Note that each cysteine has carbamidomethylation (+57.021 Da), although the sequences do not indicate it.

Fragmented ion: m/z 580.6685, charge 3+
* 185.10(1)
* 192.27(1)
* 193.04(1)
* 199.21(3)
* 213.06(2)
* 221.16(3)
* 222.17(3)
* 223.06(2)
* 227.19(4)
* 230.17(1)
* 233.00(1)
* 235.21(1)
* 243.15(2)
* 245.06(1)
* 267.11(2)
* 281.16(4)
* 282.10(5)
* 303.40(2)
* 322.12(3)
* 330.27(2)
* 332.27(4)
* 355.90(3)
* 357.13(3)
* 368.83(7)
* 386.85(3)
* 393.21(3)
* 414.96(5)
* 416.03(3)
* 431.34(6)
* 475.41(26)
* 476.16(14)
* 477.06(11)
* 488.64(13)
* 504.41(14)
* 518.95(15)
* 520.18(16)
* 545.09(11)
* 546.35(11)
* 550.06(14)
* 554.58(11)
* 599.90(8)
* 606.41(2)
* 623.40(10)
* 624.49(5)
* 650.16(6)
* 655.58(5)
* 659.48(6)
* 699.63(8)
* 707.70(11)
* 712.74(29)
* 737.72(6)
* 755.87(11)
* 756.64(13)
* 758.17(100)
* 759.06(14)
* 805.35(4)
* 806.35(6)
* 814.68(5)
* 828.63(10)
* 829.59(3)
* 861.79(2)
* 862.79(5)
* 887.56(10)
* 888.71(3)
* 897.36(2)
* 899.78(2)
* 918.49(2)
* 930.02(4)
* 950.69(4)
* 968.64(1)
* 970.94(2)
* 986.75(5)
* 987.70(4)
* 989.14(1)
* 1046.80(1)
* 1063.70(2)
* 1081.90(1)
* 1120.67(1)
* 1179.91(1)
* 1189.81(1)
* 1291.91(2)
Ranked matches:
* QTSPQVIVDLLDVGKK: almost certain, 99%
Modified residues: none
Calculated mass: 1738.9829 Da
Mass error: +0.4 ppm
Matched intensity: 31%
Precursor neutral mass: 1738.984 Da
Peak assignments: 330.27 is y6^2+ | 332.27 is y3 | 386.85 is y7^2+ | 431.34 is y4 | 475.41 is y13^3+ | 476.16 is b9-H2O^2+ or b9-NH3^2+ | 504.41 is y14^3+ | 546.35 is y5 | 599.90 is y11^2+ | 623.40 is b6-H2O | 624.49 is b6-H2O isotope | 659.48 is y6 | 712.74 is y13^2+ | 755.87 is y14^2+ | 887.56 is y8 | 888.71 is y8 isotope | 986.75 is y9 | 987.70 is y9 isotope

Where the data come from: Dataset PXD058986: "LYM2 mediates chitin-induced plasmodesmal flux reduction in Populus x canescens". The analysed material came from Populus tremula x Populus alba. Experimental condition: strain: INRA 717-1B4; material: leaf; extract: chitin bead affinity pull-down, SDS-PAGE gel slice in-gel tryptic digest. Protease: trypsin. Instrument for these spectra: LTQ Orbitrap Velos. Fragments were measured at unit resolution, so match them within 0.5 m/z.